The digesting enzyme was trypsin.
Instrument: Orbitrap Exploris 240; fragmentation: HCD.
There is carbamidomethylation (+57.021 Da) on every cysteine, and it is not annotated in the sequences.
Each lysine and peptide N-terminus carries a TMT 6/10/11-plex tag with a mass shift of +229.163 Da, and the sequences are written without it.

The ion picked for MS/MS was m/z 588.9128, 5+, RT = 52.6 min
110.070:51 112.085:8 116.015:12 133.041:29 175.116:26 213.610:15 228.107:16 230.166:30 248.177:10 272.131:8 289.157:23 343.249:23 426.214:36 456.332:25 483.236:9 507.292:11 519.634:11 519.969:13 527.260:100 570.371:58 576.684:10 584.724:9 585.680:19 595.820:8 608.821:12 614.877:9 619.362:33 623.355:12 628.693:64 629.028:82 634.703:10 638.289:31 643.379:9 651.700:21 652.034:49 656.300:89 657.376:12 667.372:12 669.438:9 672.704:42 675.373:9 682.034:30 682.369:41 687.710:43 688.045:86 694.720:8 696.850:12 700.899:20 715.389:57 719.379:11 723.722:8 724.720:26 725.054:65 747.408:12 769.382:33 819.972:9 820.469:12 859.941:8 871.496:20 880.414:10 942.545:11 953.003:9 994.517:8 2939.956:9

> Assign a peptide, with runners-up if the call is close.
ILNVSN(deam)KGDRVVECQLETHNR
Certainty: 98%
Also possible: -

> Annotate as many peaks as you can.
110.070 imm. H
112.085 imm. R-NH3
133.041 imm. C(cam)
175.116 y1
213.610 y3^2+
230.166 cleaved tag
272.131 y2-NH3
289.157 y2
343.249 b1
426.214 y3
456.332 b2
519.634 b10^3+
519.969 b10^3+ M+1
527.260 y4
570.371 b3
585.680 b12^3+
614.877 b7^2+
628.693 b13^3+
629.028 b13^3+ M+1
638.289 y5-H2O
656.300 y5
669.438 b4
682.034 b14^3+
682.369 b14^3+ M+1
700.899 b9^2+
724.720 b15^3+
725.054 b15^3+ M+1
769.382 y6
819.972 b11-NH3^2+
820.469 b11-NH3^2+ M+1
871.496 b6
880.414 y7-NH3

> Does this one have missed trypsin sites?
Cleavage did not occur after K7 and R10; the total is 2.